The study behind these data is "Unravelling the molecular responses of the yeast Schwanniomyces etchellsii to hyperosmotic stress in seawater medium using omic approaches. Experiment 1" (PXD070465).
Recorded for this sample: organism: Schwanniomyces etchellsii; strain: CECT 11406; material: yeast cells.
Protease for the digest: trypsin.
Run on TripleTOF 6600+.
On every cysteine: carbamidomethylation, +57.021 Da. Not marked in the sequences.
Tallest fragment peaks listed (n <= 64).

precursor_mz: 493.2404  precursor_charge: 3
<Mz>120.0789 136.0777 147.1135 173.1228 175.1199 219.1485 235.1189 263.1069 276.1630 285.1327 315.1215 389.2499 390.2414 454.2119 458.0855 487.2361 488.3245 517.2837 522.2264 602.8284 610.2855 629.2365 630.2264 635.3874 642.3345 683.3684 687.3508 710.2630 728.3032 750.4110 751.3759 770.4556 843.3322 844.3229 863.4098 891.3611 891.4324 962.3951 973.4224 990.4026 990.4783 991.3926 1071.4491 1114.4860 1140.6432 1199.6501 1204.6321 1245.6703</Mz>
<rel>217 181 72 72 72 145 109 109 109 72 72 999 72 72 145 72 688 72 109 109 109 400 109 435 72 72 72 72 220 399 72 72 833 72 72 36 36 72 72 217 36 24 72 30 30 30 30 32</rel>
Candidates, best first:
#1 FHNDDVDFVLTR, probability 99%
Mods: none
Molecular formula: C66H96N18O21
Calculated mass: 1476.6997 Da
Precursor mass error: -0.3 ppm
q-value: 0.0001
Measured neutral mass: 1476.699 Da
Order not shown by the fragments: F1-H2, N3-D5
Fragment matches: 120.0789 imm. F, 175.1199 y1, 276.1630 y2, 285.1327 b2, 315.1215 b5 2+, 389.2499 y3, 487.2361 precursor-H2O 3+, 488.3245 y4, 629.2365 b5, 635.3874 y5, 728.3032 b6, 750.4110 y6, 843.3322 b7, 990.4026 b8, 1071.4491 b9-H2O